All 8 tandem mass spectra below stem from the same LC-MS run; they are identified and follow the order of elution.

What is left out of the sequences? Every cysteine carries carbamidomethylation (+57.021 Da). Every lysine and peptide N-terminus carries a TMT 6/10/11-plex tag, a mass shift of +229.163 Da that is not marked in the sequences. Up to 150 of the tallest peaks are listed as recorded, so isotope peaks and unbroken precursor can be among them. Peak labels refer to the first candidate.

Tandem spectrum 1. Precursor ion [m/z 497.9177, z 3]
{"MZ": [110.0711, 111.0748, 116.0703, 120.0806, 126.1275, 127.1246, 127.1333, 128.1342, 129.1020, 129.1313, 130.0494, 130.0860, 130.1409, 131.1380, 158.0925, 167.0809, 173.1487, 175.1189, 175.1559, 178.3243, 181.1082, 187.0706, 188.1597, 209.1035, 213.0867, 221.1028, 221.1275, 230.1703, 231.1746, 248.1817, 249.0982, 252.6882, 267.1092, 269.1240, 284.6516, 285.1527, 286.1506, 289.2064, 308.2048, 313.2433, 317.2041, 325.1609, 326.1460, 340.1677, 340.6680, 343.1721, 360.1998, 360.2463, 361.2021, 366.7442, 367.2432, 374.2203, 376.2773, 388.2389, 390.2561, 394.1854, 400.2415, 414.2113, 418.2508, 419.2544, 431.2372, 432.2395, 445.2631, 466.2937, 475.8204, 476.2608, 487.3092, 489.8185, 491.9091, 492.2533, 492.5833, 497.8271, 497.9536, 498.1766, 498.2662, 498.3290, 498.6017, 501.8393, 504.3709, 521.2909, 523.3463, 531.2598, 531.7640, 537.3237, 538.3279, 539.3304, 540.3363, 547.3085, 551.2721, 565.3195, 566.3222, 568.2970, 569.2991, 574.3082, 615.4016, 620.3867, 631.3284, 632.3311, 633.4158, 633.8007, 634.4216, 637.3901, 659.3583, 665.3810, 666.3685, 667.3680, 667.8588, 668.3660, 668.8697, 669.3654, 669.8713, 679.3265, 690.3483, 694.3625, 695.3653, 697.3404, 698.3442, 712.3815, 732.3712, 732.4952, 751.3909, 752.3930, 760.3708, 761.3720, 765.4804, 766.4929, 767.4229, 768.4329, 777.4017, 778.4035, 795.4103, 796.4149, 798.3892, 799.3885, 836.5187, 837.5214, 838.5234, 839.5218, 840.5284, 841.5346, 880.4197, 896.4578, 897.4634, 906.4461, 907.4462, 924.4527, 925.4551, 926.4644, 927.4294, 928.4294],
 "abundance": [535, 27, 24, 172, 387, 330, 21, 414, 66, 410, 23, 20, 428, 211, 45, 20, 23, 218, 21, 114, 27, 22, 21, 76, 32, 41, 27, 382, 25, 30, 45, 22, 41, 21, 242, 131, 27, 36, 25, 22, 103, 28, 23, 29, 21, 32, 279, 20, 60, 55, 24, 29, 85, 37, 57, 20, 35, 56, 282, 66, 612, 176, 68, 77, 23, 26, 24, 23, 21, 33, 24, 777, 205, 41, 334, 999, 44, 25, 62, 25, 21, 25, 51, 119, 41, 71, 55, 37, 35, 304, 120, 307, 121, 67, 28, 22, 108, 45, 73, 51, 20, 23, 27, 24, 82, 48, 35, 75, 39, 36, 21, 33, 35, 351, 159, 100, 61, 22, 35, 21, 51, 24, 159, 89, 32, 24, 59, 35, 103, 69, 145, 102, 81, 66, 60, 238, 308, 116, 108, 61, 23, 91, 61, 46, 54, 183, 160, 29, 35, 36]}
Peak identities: 175.1189 = y(1), 360.1998 = y(3), 431.2372 = y(4), 568.2970 = y(5), 284.6516 = y(5)^2, 697.3404 = y(6), 798.3892 = y(7), 927.4294 = y(8), 317.2041 = b(1), 418.2508 = b(2), 565.3195 = b(3), 694.3625 = b(4), 795.4103 = b(5), 924.4527 = b(6), 531.2598 = b(7)^2, 158.0925 = y(1)-17, 286.1506 = y(2)-17, 343.1721 = y(3)-17, 414.2113 = y(4)-17, 551.2721 = y(5)-17, 679.3265 = y(6)-18, 340.1677 = y(6)-18^2, 400.2415 = b(2)-18, 547.3085 = b(3)-18, 777.4017 = b(5)-18, 906.4461 = b(6)-18, 289.2064 = a(1), 390.2561 = a(2), 537.3237 = a(3), 666.3685 = a(4), 896.4578 = a(6), 181.1082 = internal-HA-28, 209.1035 = internal-HA, 249.0982 = internal-EH-18, 267.1092 = internal-EH, 394.1854 = internal-HAGQ, 110.0711 = imm(H), 120.0806 = imm(F), 230.1703 = whole tag, 126.1275 = reporter ion, 127.1246 = reporter ion, 127.1333 = reporter ion, 128.1342 = reporter ion, 129.1313 = reporter ion, 130.1409 = reporter ion, 131.1380 = reporter ion, 111.0748 = imm(H) 13C, 231.1746 = whole tag 13C, 285.1527 = y(5)^2 13C, 340.6680 = y(6)-18^2 13C, 361.2021 = y(3) 13C, 419.2544 = b(2) 13C, 432.2395 = y(4) 13C, 538.3279 = a(3) 13C, 566.3222 = b(3) 13C, 569.2991 = y(5) 13C, 667.3680 = a(4) 13C, 695.3653 = b(4) 13C, 698.3442 = y(6) 13C, 778.4035 = b(5)-18 13C, 796.4149 = b(5) 13C, 799.3885 = y(7) 13C, 897.4634 = a(6) 13C, 925.4551 = b(6) 13C, 926.4644 = b(6) 13C2, 928.4294 = y(8) 13C
Best hit: STFETEHAGQR [secure]
Theoretical neutral mass: 1490.7317 Da
Organism: Homo sapiens

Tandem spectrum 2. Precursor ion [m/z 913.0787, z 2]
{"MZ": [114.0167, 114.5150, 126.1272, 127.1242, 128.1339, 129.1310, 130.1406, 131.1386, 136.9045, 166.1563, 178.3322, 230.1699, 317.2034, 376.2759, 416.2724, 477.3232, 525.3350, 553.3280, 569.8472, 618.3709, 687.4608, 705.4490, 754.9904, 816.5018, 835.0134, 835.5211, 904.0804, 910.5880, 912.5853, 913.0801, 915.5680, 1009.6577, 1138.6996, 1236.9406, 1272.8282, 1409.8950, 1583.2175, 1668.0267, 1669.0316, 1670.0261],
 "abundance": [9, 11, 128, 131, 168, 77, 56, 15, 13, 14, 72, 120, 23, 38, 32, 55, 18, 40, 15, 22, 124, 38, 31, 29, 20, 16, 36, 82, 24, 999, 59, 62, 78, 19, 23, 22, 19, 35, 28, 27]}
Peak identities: 376.2759 = y(1), 477.3232 = y(2), 687.4608 = y(4), 816.5018 = y(5), 915.5680 = y(6), 1272.8282 = y(7), 1409.8950 = y(8), 705.4490 = y(8)^2, 754.9904 = y(9)^2, 317.2034 = b(1), 416.2724 = b(2), 553.3280 = b(3), 910.5880 = b(4), 1009.6577 = b(5), 1138.6996 = b(6), 569.8472 = b(6)^2, 525.3350 = a(3), 904.0804 = precursor-18^2, 913.0801 = precursor^2, 230.1699 = whole tag, 126.1272 = reporter ion, 127.1242 = reporter ion, 128.1339 = reporter ion, 129.1310 = reporter ion, 130.1406 = reporter ion, 131.1386 = reporter ion
Best hit: SVHKVEPITK [secure]
Theoretical neutral mass: 1824.1442 Da
Organism: Homo sapiens

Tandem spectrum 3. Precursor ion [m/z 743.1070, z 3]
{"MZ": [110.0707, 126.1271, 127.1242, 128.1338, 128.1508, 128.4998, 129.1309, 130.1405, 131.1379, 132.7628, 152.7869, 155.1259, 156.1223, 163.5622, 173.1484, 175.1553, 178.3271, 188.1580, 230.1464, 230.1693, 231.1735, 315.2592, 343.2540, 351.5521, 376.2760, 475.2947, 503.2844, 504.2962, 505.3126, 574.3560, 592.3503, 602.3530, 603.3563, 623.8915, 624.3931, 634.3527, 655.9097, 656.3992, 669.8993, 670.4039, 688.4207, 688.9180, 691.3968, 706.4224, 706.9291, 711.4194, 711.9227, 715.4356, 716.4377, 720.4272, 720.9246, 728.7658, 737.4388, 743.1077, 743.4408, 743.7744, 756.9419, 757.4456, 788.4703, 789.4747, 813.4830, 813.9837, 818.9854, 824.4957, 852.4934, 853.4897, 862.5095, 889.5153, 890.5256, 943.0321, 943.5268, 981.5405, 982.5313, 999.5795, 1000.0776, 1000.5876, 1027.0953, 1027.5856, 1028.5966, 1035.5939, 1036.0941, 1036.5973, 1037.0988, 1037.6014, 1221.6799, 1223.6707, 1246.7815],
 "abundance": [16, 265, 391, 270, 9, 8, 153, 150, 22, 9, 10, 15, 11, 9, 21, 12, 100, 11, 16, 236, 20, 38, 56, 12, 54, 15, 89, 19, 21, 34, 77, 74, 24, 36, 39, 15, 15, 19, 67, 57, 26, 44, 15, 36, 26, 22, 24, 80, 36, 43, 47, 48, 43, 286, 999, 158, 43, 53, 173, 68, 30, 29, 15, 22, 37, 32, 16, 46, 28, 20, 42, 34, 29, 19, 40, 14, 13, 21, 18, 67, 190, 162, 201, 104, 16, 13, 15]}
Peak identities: 376.2760 = y(1), 505.3126 = y(2), 592.3503 = y(3), 788.4703 = y(5), 889.5153 = y(6), 1246.7815 = y(7), 623.8915 = y(7)^2, 756.9419 = y(9)^2, 813.4830 = y(10)^2, 943.0321 = y(12)^2, 343.2540 = b(1), 503.2844 = b(2), 602.3530 = b(3), 715.4356 = b(4), 852.4934 = b(5), 981.5405 = b(6), 669.8993 = b(7)^2, 720.4272 = b(8)^2, 711.4194 = b(8)-18^2, 315.2592 = a(1), 475.2947 = a(2), 574.3560 = a(3), 824.4957 = a(5), 737.4388 = precursor-17^3, 743.1077 = precursor^3, 110.0707 = imm(H), 230.1693 = whole tag, 126.1271 = reporter ion, 127.1242 = reporter ion, 128.1338 = reporter ion, 129.1309 = reporter ion, 130.1405 = reporter ion, 131.1379 = reporter ion, 231.1735 = whole tag 13C, 603.3563 = b(3) 13C, 624.3931 = y(7)^2 13C, 670.4039 = b(7)^2 13C, 711.9227 = b(8)-18^2 13C, 716.4377 = b(4) 13C, 720.9246 = b(8)^2 13C, 757.4456 = y(9)^2 13C, 789.4747 = y(5) 13C, 813.9837 = y(10)^2 13C, 853.4897 = b(5) 13C, 890.5256 = y(6) 13C, 943.5268 = y(12)^2 13C
Best hit: LCVLHEKTPVSEK [secure]
Theoretical neutral mass: 2226.3015 Da
Organism: Bos taurus

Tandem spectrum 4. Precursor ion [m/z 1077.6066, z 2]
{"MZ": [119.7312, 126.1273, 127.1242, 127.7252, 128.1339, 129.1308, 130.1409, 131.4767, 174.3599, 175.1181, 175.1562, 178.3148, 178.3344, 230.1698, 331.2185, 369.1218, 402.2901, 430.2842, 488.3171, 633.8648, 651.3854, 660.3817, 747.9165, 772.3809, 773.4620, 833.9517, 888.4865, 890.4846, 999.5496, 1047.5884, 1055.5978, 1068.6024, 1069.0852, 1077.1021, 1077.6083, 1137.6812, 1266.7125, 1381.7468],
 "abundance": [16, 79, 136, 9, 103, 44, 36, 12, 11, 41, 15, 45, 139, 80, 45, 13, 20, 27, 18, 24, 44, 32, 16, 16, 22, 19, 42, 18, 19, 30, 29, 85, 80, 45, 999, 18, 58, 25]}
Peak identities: 175.1181 = y(1), 488.3171 = y(4), 651.3854 = y(5), 1137.6812 = y(7), 1266.7125 = y(8), 633.8648 = y(8)^2, 1381.7468 = y(9), 747.9165 = y(10)^2, 331.2185 = b(1), 430.2842 = b(2), 660.3817 = b(4), 773.4620 = b(5), 888.4865 = b(6), 833.9517 = b(10)^2, 890.4846 = b(11)^2, 402.2901 = a(2), 1068.6024 = precursor-18^2, 1069.0852 = precursor-17^2, 1077.6083 = precursor^2, 230.1698 = whole tag, 126.1273 = reporter ion, 127.1242 = reporter ion, 128.1339 = reporter ion, 129.1308 = reporter ion, 130.1409 = reporter ion
Best hit: TVTEIDEKEYISLR [secure]
Theoretical neutral mass: 2153.1985 Da
Organism: Homo sapiens

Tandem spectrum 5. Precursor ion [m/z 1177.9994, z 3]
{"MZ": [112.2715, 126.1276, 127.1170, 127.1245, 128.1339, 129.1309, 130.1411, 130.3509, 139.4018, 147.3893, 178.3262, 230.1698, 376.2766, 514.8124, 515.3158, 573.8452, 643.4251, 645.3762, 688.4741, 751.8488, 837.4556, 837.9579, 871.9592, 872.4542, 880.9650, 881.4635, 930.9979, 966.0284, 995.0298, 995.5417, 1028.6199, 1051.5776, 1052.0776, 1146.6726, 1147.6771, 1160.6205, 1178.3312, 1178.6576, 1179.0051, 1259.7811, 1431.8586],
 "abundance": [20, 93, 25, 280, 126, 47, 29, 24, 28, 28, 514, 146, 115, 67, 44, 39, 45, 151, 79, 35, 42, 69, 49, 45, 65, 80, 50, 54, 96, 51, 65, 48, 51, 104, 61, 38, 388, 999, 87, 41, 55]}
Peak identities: 376.2766 = y(1), 645.3762 = y(4), 1146.6726 = y(7), 573.8452 = y(7)^2, 1259.7811 = y(8), 1431.8586 = y(10), 1051.5776 = y(18)^2, 688.4741 = b(2), 1028.6199 = b(5), 514.8124 = b(5)^2, 837.4556 = b(12)^2, 880.9650 = b(13)^2, 966.0284 = b(15)^2, 871.9592 = b(13)-18^2, 230.1698 = whole tag, 126.1276 = reporter ion, 127.1245 = reporter ion, 128.1339 = reporter ion, 129.1309 = reporter ion, 130.1411 = reporter ion, 515.3158 = b(5)^2 13C, 837.9579 = b(12)^2 13C, 872.4542 = b(13)-18^2 13C, 881.4635 = b(13)^2 13C, 1052.0776 = y(18)^2 13C, 1147.6771 = y(7) 13C
Best hit: TKPQDMISAGGESVAGITAISGKPGDK [probable]
Theoretical neutral mass: 3530.9790 Da
Organism: Homo sapiens

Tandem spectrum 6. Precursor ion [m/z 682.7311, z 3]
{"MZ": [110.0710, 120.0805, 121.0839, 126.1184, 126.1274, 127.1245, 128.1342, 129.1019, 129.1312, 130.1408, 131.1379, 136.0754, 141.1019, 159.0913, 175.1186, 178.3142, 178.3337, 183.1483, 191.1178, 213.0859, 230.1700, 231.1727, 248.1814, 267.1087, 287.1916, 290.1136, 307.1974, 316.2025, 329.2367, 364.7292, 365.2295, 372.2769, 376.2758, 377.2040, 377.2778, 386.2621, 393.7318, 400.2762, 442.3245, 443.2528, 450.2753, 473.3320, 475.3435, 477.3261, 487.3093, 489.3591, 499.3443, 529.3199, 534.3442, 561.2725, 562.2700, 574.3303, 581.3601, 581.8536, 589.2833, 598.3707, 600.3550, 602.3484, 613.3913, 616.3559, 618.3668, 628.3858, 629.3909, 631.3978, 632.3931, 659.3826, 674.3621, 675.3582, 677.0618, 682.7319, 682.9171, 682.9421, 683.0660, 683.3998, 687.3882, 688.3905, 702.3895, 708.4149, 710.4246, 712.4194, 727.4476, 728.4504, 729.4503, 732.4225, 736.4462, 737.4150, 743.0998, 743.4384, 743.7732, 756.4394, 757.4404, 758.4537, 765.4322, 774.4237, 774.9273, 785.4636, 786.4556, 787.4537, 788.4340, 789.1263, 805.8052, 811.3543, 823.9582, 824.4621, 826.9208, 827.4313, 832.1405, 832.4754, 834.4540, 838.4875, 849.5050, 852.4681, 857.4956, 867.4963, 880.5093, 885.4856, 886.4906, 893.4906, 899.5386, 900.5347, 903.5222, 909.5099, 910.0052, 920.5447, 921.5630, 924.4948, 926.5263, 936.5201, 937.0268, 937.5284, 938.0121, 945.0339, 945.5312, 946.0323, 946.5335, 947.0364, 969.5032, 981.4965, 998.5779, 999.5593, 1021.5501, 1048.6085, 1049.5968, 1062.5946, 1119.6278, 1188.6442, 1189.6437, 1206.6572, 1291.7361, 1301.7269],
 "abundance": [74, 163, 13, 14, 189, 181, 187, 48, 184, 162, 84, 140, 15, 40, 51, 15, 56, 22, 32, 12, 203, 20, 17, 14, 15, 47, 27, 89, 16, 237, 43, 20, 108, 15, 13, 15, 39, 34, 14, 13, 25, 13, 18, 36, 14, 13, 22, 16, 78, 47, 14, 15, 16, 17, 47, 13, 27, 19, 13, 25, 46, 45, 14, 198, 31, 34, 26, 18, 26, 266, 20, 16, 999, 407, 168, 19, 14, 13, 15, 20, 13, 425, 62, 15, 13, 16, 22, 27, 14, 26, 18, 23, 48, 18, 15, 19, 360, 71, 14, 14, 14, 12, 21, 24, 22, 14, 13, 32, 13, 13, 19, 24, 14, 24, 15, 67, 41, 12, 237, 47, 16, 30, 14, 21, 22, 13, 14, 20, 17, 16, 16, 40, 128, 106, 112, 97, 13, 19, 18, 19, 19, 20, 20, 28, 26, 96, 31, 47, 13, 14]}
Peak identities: 175.1186 = y(1), 849.5050 = y(5), 920.5447 = y(6), 1048.6085 = y(7), 581.3601 = y(8)^2, 774.4237 = y(11)^2, 823.9582 = y(12)^2, 880.5093 = y(13)^2, 287.1916 = b(1), 400.2762 = b(2), 499.3443 = b(3), 628.3858 = b(4), 756.4394 = b(5), 885.4856 = b(6), 998.5779 = b(7), 936.5201 = b(13)^2, 832.4754 = y(5)-17, 903.5222 = y(6)-17, 765.4322 = y(11)-18^2, 372.2769 = a(2), 857.4956 = a(6), 677.0618 = precursor-17^3, 682.7319 = precursor^3, 230.1700 = whole tag, 126.1184 = reporter ion, 126.1274 = reporter ion, 127.1245 = reporter ion, 128.1342 = reporter ion, 129.1312 = reporter ion, 130.1408 = reporter ion, 131.1379 = reporter ion, 231.1727 = whole tag 13C, 629.3909 = b(4) 13C, 757.4404 = b(5) 13C, 774.9273 = y(11)^2 13C, 824.4621 = y(12)^2 13C, 886.4906 = b(6) 13C, 937.0268 = b(13)^2 13C, 937.5284 = b(13)^2 13C2
Best hit: GIVEQEIQAMVSKR [probable]
Theoretical neutral mass: 2045.1709 Da
Organism: Homo sapiens
Probably mixed in: GLESAVIYGSLPPGTK (3+), giving 376.2758 = y(1), 477.3261 = y(2), 529.3199 = b(3), 534.3442 = y(3), 631.3978 = y(4), 687.3882 = b(5), 728.4504 = y(5), 786.4556 = b(6), 899.5386 = b(7), 1119.6278 = b(9), 1206.6572 = b(10)

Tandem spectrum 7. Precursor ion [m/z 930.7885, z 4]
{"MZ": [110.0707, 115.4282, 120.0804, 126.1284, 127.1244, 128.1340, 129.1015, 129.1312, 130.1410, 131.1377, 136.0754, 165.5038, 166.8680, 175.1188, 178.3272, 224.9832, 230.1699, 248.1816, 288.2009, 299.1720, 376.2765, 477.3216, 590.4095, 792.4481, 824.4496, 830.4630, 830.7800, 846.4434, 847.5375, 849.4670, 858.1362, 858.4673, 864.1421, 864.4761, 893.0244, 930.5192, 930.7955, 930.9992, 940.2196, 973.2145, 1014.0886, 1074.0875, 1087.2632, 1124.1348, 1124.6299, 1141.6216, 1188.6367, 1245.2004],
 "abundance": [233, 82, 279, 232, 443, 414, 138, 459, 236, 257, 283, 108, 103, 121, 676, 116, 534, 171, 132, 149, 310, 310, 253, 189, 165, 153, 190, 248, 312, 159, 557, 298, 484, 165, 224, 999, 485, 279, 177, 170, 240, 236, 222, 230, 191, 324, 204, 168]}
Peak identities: 376.2765 = y(1), 477.3216 = y(2), 590.4095 = y(3), 847.5375 = y(6), 893.0244 = b(9)^2, 1014.0886 = b(11)^2, 1124.1348 = b(13)^2, 792.4481 = b(14)^3, 1245.2004 = b(15)^2, 830.4630 = b(15)^3, 864.1421 = b(16)^3, 930.7955 = precursor^4, 136.0754 = imm(Y), 230.1699 = whole tag, 126.1284 = reporter ion, 127.1244 = reporter ion, 128.1340 = reporter ion, 129.1312 = reporter ion, 130.1410 = reporter ion, 131.1377 = reporter ion, 864.4761 = b(16)^3 13C, 1124.6299 = b(13)^2 13C
Best hit: WAKPKELEDLEGYQNTIVAGSLITK [probable]
Theoretical neutral mass: 3719.1321 Da
Organism: Homo sapiens

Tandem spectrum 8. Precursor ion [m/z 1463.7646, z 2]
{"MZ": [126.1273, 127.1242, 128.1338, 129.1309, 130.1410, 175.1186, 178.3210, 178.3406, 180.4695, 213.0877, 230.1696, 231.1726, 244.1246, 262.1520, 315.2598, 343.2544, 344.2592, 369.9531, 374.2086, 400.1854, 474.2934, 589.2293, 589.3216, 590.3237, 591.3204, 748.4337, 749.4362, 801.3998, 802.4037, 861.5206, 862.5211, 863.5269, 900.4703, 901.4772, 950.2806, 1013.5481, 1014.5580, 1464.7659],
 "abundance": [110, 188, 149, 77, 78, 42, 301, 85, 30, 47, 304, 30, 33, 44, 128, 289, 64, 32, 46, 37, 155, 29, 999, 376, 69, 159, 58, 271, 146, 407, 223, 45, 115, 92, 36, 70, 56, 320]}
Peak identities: 175.1186 = y(1), 262.1520 = y(2), 748.4337 = y(6), 861.5206 = y(7), 343.2544 = b(1), 474.2934 = b(2), 589.3216 = b(3), 801.3998 = b(5), 900.4703 = b(6), 1013.5481 = b(7), 315.2598 = a(1), 213.0877 = internal-DP, 374.2086 = internal-LPY, 230.1696 = whole tag, 126.1273 = reporter ion, 127.1242 = reporter ion, 128.1338 = reporter ion, 129.1309 = reporter ion, 130.1410 = reporter ion, 231.1726 = whole tag 13C, 344.2592 = b(1) 13C, 590.3237 = b(3) 13C, 749.4362 = y(6) 13C, 802.4037 = b(5) 13C, 862.5211 = y(7) 13C, 863.5269 = y(7) 13C2, 901.4772 = b(6) 13C, 1014.5580 = b(7) 13C
Best hit: IMDPDVITGYNIQNFDLPYLISR [probable]
Theoretical neutral mass: 2925.5149 Da
Organism: Homo sapiens

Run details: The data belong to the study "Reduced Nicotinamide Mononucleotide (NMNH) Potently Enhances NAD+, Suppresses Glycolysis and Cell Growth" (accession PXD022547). Taxonomy: Homo sapiens. Recorded for this sample: material: cultured cells. Protein digestion was performed with trypsin. Acquisition: HCD on Orbitrap Fusion Lumos.